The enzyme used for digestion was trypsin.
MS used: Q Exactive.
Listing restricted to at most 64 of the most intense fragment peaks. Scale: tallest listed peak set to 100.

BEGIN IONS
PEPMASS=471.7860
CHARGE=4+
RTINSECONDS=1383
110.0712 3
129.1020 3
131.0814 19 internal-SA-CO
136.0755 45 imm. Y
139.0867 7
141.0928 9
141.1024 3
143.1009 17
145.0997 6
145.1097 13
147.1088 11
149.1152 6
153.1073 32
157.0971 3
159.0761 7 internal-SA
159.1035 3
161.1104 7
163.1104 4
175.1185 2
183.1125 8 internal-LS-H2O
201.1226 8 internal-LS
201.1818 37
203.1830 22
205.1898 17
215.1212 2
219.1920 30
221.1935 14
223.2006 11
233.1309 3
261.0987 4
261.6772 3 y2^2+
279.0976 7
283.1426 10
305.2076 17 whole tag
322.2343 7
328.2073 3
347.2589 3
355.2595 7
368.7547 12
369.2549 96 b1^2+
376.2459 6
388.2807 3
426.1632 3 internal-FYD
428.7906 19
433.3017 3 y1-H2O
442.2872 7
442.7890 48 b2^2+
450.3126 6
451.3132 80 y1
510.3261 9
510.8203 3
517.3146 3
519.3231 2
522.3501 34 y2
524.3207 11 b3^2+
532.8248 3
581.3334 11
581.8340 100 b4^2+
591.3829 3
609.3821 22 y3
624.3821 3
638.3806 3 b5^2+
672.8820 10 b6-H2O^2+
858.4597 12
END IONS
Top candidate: [iTRAQ8plex]-K[iTRAQ8plex]FYDLSAK[iTRAQ8plex] 0.99
Formula: C67[13C]21H142N19[15N]3O22; Precursor error: -7.2 ppm; Matched intensity: 56%; Backbone bonds with an ion: 7 of 7; Observed mass: 1883.115 Da; Residues whose order the peaks leave open: none